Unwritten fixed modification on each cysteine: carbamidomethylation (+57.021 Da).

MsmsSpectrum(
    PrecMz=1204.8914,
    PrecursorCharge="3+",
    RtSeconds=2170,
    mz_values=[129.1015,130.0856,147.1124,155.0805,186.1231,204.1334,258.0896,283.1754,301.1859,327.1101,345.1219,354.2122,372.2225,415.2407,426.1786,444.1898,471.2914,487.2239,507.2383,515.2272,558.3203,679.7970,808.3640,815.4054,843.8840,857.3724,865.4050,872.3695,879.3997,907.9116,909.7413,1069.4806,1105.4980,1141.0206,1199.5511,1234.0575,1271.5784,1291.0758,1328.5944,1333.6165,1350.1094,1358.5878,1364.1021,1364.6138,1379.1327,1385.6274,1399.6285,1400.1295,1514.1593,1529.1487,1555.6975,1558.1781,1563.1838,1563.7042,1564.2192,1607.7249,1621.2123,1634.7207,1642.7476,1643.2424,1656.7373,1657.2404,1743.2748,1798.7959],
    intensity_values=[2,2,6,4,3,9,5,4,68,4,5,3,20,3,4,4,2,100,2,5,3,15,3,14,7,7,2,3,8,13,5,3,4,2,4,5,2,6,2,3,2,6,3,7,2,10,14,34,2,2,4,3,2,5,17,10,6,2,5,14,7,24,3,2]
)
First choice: SRQDPGTDRTEDSGLAAGPPEAAGENFAPCSVAPGK
Confidence: 99%
Other possibilities: none
Modifications: only the fixed ones
Calculated monoisotopic mass: 3611.6547 Da
Error: -0.6 ppm
Intensity explained: 81%
Precursor neutral mass: 3611.652 Da
Peak identities: 147.1124 [y1], 204.1334 [y2], 301.1859 [y3], 372.2225 [y4], 471.2914 [y5], 558.3203 [y6], 815.4054 [y8], 1333.6165 [y13], 1563.7042 [y32²⁺], 487.2239 [b4], 857.3724 [b8], 507.2383 [b9²⁺], 1358.5878 [b12], 679.7970 [b12²⁺], 808.3640 [b15²⁺], 843.8840 [b16²⁺], 879.3997 [b17²⁺], 907.9116 [b18²⁺], 1069.4806 [b21²⁺], 1364.1021 [b27²⁺], 1399.6285 [b28²⁺], 1621.2123 [b32²⁺], 1656.7373 [b33²⁺], 129.1015 [y1-H2O], 130.0856 [y1-NH3], 186.1231 [y2-H2O], 283.1754 [y3-H2O], 354.2122 [y4-H2O], 1563.1838 [b31-NH3²⁺], 155.0805 [PG internal], 258.0896 [PC internal], 327.1101 [PCS-H2O internal], 345.1219 [PCS internal], 444.1898 [PCSV internal], 515.2272 [PCSVA internal], 1364.6138 [b27²⁺ M+1], 1400.1295 [b28²⁺ M+1], 1564.2192 [y32²⁺ M+1], 1657.2404 [b33²⁺ M+1]

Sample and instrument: Species: Homo sapiens. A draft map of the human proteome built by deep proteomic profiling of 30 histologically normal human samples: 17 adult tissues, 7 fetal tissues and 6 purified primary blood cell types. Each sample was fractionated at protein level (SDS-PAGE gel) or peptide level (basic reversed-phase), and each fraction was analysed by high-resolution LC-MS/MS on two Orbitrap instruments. The proteins were cleaved with trypsin. Fragmented using HCD.